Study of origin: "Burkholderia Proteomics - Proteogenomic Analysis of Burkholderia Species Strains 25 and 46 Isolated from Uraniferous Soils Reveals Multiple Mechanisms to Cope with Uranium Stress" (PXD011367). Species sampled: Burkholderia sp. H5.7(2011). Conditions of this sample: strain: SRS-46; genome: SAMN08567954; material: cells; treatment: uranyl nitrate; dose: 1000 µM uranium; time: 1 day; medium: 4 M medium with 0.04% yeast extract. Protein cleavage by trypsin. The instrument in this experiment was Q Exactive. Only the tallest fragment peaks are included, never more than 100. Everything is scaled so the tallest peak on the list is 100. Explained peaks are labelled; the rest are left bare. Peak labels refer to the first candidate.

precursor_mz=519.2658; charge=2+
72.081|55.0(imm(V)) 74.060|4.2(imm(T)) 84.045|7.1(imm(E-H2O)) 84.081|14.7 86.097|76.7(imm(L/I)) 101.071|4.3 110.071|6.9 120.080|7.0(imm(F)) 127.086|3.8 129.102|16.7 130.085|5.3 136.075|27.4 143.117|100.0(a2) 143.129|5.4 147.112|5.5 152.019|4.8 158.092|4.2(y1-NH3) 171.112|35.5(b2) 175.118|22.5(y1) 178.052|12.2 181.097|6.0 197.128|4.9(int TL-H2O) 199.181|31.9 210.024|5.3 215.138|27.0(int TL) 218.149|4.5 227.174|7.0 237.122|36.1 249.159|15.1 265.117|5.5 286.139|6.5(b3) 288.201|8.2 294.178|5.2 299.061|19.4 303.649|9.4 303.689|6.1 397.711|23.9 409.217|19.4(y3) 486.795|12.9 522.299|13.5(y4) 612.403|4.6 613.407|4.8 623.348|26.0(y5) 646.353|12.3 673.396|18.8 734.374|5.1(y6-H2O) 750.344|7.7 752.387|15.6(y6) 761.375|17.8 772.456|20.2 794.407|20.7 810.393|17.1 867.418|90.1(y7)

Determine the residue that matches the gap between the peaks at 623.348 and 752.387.
Observed 129.039, residue mass 129.043, matched to glutamate (E).

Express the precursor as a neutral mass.
From (m/z − 1.00728) × 2 we get 1036.517 Da.

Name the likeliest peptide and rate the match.
AVDETLSFR
Reliability: very high, 99%

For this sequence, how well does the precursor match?
Calculated m/z 519.2667 implies an error of -1.8 ppm.

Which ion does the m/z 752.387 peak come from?
The peak at m/z 752.387 is the ion y6, which here means the last 6 residues (ETLSFR), charge 1+.